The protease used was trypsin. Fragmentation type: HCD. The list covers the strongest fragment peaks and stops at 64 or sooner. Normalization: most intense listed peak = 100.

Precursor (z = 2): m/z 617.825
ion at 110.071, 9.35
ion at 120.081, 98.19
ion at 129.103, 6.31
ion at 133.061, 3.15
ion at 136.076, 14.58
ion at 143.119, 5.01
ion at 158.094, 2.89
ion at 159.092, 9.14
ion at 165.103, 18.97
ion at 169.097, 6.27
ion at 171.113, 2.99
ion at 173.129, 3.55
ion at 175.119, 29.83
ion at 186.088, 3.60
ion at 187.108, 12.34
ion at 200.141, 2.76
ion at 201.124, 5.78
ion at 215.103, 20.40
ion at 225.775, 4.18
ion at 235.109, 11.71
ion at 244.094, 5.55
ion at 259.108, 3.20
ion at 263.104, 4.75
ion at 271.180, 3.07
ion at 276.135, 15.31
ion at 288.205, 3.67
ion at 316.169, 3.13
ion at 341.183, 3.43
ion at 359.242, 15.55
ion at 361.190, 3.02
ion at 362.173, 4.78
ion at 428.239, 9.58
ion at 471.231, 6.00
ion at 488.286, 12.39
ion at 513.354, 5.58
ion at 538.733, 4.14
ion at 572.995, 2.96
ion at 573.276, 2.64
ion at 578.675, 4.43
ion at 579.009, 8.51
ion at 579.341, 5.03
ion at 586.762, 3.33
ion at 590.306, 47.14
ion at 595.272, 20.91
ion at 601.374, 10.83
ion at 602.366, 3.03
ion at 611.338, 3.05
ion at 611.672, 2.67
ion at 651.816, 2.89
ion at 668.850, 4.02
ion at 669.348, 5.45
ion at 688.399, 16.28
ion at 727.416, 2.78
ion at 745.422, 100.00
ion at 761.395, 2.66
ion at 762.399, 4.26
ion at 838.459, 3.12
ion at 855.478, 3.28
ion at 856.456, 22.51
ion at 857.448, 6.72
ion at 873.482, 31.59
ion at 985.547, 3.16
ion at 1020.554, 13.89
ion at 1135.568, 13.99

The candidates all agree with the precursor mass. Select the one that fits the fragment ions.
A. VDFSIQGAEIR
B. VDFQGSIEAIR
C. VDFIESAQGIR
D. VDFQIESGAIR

VDFQGSIEAIR (B). Totals of matched b and y ions: 8 for A, 12 for B, 7 for C and 9 for D.

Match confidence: 99%
Ions assigned: y1+ at 175.119; y2+ at 288.205; y3+ at 359.242; y4+ at 488.286; y5+ at 601.374; y6+ at 688.399; y7+ at 745.422; y8+ at 873.482; y9+ at 1020.554; y10+ at 1135.568; b2+ at 215.103; b3+ at 362.173; y1-NH3+ at 158.094; y2-NH3+ at 271.180; y7-H2O+ at 727.416; y8-H2O+ at 855.478; y8-NH3+ at 856.456; y8-H2O++ at 428.239; a2+ at 187.108; int. SI-CO at 173.129; int. QG at 186.088; int. SI at 201.124; int. DF-CO at 235.109; int. DF at 263.104; int. FQ at 276.135; F immonium at 120.081